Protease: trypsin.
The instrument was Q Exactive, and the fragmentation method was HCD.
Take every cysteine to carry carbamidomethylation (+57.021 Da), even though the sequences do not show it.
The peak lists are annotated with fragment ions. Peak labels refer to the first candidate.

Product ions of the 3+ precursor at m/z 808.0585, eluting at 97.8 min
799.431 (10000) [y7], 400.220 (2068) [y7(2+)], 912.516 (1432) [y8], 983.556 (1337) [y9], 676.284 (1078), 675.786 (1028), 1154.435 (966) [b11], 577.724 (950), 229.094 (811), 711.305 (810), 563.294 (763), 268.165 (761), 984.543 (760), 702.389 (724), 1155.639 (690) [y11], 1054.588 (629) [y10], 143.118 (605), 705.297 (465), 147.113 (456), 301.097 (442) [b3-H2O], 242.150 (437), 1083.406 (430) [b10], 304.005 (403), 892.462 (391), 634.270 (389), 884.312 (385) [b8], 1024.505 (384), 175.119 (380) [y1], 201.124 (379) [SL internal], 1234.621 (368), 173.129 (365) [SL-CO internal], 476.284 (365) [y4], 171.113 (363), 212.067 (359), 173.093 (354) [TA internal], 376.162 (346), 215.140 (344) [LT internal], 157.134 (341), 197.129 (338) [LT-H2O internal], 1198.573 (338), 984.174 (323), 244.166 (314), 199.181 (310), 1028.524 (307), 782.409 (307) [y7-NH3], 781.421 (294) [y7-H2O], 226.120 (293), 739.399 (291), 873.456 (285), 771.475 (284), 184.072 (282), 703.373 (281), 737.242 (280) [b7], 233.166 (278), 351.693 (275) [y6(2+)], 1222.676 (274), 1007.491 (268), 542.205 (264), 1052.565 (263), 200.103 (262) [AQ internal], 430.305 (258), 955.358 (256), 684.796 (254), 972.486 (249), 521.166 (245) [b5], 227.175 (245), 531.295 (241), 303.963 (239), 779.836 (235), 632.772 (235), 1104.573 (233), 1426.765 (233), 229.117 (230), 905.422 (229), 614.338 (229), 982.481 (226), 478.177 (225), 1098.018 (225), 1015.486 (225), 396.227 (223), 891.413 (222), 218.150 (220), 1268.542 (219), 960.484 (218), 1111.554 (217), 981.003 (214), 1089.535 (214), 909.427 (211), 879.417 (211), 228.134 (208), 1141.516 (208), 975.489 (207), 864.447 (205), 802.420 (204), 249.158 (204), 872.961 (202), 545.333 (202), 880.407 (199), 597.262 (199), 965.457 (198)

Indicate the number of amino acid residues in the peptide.
A total of 23 residues.

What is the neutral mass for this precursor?
It is 2421.154 Da, since (m/z − 1.00728) × 3 gives that value.

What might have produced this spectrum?
#1 ASCSDSEFAQALTAALPPESLTR (very high)